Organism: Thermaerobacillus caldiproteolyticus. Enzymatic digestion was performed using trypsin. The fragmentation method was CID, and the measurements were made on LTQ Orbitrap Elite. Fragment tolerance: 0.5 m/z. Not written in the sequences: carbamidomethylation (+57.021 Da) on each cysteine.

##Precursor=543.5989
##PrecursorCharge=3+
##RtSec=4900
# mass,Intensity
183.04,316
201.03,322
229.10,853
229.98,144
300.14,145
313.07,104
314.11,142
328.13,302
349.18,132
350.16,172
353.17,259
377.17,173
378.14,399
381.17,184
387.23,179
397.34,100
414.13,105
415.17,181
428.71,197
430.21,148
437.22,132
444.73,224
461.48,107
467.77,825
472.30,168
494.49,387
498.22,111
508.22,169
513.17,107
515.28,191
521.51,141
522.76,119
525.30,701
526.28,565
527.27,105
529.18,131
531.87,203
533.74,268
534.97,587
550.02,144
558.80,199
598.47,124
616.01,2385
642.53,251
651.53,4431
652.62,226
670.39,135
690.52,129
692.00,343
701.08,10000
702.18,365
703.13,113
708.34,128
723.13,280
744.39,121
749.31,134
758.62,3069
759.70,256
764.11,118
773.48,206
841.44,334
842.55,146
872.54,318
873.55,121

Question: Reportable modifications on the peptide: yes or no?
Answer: Modifications to report: none.

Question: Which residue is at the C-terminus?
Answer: R, that is, arginine.

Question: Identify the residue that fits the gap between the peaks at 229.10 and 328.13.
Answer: Observed 99.03, residue mass 99.07, matched to valine (V).

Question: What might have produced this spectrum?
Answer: LDVANEVDHQFWR
Match probability: 99%
Could also be: none in contention

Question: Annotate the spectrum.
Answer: a2 201.03; b2 229.10; b3 328.13; y6^2+ 444.73; y11^3+ 467.77; y7^2+ 494.49; y9^2+ 616.01; y10^2+ 651.53; y11-H2O^2+ 692.00; y11^2+ 701.08; y12^2+ 758.62; y5 773.48

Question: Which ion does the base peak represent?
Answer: The ion y11^2+ gives the peak at m/z 701.08; it corresponds to the last 11 residues (VANEVDHQFWR), charge 2+.

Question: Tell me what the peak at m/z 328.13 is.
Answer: It is b3 at m/z 328.13: the first 3 residues (LDV), charge 1+.

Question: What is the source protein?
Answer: Glycosidase (HNR31_001639, A0A7W0BYE4), residues 327 to 339.

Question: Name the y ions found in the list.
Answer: y5, y6, y7, y9, y10, y11 and y12.